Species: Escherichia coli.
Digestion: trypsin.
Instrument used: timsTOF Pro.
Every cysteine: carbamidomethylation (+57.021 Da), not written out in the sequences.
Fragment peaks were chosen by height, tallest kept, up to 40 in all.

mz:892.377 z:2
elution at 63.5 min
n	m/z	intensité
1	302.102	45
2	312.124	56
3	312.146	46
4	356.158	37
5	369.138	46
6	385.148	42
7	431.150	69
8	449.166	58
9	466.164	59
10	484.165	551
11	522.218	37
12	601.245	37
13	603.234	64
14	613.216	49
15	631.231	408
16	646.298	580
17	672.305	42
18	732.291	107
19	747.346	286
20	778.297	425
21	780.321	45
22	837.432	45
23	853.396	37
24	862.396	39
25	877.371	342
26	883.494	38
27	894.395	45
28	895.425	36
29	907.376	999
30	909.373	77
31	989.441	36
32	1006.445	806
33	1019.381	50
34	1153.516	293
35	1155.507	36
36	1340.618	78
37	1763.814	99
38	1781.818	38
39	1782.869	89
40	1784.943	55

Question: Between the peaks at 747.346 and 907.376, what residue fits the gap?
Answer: For a gap of 160.030, the match is cysteine (C) with carbamidomethylation, with residue mass 160.031.

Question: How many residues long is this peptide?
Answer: Length: 16 residues.

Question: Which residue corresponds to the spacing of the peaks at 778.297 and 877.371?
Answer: The gap amounts to 99.074; the matching residue is valine (V) at residue mass 99.068.

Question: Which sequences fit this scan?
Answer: [Gln->pyro-Glu]-QAEGDFFVCTPEEGSK
Match probability: 99%
Other possibilities: none close

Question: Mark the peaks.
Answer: 369.138: b4, 449.166: EGDF internal, 484.165: b5, 603.234: a6, 613.216: b6-H2O, 631.231: b6, 646.298: y6, 747.346: y7, 778.297: b7, 877.371: b8, 907.376: y8, 1006.445: y9, 1019.381: b9-H2O, 1153.516: y10

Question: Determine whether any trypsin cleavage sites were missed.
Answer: No.

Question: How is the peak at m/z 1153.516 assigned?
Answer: m/z 1153.516 is labelled y10, which refers to the last 10 residues (FVCTPEEGSK), charge 1+.

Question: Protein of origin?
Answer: Quinone-dependent D-lactate dehydrogenase (dld, P06149), residues 414 to 429.